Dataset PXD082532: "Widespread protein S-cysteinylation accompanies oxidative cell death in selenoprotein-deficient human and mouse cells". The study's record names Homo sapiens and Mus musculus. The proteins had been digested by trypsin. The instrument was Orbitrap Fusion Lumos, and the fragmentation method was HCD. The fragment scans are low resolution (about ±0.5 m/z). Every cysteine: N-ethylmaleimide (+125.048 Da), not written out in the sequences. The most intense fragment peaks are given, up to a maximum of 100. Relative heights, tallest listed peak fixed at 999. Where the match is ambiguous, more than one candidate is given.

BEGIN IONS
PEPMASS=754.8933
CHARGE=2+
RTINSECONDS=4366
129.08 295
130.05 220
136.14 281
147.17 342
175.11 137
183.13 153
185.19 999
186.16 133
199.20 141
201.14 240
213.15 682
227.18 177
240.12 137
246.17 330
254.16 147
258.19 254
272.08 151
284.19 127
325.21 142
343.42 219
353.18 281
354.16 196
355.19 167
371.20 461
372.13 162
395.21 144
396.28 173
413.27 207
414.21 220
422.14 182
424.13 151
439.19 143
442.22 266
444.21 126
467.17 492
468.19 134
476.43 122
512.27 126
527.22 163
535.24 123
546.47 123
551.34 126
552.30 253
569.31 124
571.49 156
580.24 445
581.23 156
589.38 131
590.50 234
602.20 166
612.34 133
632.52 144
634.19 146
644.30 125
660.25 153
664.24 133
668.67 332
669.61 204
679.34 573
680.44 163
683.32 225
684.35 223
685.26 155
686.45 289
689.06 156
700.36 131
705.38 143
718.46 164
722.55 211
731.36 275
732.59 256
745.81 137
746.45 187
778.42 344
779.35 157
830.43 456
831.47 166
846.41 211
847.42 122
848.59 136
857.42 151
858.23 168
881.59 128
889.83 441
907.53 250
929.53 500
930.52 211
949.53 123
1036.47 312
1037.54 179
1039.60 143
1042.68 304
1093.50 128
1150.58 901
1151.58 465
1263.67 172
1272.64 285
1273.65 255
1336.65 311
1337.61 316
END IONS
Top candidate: CTHLVVEENIVK
Estimated probability: 99%
Also possible: none in contention
Formula: C66H109N17O21S; Mass error: +1.0 ppm; Matched intensity: 38%; Cleavages seen: 10 of 11; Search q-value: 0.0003; Species: Homo sapiens; Order taken from the database: C1-T2
Fragment matches: 129.08 -> y1-H2O, 147.17 -> y1, 201.14 -> a1, 246.17 -> y2, 439.19 -> a3, 467.17 -> b3, 468.19 -> b3 13C, 552.30 -> a4, 580.24 -> b4, 581.23 -> b4 13C, 590.50 -> y10^2, 602.20 -> y5, 679.34 -> b5, 680.44 -> b5 13C, 731.36 -> y6, 745.81 -> precursor-H2O^2, 778.42 -> b6, 779.35 -> b6 13C, 830.43 -> y7, 831.47 -> y7 13C, 907.53 -> b7, 929.53 -> y8, 930.52 -> y8 13C, 1036.47 -> b8, 1037.54 -> b8 13C, 1042.68 -> y9, 1150.58 -> b9, 1151.58 -> b9 13C, 1263.67 -> b10 or y11-NH3